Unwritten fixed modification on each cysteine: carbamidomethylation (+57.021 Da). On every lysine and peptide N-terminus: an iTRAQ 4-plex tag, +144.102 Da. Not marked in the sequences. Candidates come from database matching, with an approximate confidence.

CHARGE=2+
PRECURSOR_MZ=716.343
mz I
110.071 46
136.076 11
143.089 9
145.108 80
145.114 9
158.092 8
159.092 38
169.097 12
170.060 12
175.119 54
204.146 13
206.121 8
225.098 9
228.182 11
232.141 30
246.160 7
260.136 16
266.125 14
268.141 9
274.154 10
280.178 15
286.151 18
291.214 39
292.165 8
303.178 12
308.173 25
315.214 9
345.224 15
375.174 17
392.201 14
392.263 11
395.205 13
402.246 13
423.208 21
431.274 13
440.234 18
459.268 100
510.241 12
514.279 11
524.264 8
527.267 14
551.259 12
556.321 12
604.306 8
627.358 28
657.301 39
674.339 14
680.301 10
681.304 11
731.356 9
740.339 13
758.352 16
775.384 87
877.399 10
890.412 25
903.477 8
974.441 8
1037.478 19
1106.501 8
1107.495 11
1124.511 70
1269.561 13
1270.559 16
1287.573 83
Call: YSFDTFSHQR (99%)
Modified residues: only the fixed ones
Calculated monoisotopic mass: 1430.6701 Da
Explained intensity: 52%
Bonds covered: 9 of 9
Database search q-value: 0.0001
Measured neutral mass: 1430.671 Da
Order not shown by the fragments: none
Fragment assignments: 110.071 is H immonium, 136.076 is Y immonium, 145.108 is intact tag, 158.092 is y1-17, 175.119 is y1, 225.098 is internal-SH, 266.125 is internal-HQ, 280.178 is a1, 286.151 is y2-17, 303.178 is y2, 308.173 is b1, 395.205 is b2, 423.208 is y3-17, 440.234 is y3, 510.241 is y4-17, 514.279 is a3, 524.264 is b3-18, 527.267 is y4, 657.301 is b4, 674.339 is y5, 740.339 is b5-18, 758.352 is b5, 775.384 is y6, 890.412 is y7, 974.441 is b7-18, 1037.478 is y8, 1106.501 is y9-18, 1107.495 is y9-17, 1124.511 is y9

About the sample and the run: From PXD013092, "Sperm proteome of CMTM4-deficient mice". The sample was obtained from Mus musculus. The sample: material: sperm; itraq mix: Cmtm4 knockout and wild type. Digestion protease: trypsin. The spectra were recorded on Q Exactive.